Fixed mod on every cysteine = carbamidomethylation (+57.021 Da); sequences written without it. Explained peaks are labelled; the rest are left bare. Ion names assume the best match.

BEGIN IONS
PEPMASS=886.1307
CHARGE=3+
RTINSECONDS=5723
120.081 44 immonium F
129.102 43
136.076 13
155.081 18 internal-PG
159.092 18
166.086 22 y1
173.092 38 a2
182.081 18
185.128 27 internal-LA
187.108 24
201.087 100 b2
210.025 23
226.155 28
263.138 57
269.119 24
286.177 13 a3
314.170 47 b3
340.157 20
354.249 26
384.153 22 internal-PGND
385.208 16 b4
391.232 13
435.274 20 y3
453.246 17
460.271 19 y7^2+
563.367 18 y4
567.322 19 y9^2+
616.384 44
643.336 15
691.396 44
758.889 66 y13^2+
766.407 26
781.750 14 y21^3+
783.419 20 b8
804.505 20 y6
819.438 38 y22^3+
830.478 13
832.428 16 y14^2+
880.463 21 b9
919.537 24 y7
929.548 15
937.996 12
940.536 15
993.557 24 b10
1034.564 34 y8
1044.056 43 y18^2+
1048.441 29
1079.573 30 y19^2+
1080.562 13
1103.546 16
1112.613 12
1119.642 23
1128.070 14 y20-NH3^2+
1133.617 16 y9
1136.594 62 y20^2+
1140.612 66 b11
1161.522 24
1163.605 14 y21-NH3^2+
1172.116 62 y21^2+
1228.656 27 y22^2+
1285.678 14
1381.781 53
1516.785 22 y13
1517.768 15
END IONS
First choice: AELANAGRPLFPGNDVDDQLKRIF (99%)
Formula: C118H186N34O36 | Theoretical neutral mass: 2655.3769 Da | Intensity explained: 60% | Backbone bonds with an ion: 16 of 23 | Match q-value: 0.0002 | From protein: Cyclin-dependent kinase 5 (CDK5, Q00535) | Stretches of unproven order: A1-E2, G7-R8, P12-D15, Q19-L20, R22-I23

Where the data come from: Material from Homo sapiens was analysed. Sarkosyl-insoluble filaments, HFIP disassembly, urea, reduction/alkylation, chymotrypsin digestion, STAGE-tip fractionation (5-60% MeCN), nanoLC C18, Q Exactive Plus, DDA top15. Recorded for this sample: material: prefrontal cortex, sarkosyl-insoluble filament extract; clinical group: FTLD-TDP type C; extract: sarkosyl-insoluble, chymotrypsin digest; fraction: 2. Digest: chymotrypsin. The spectra come from Q Exactive Plus, and fragmentation was by HCD.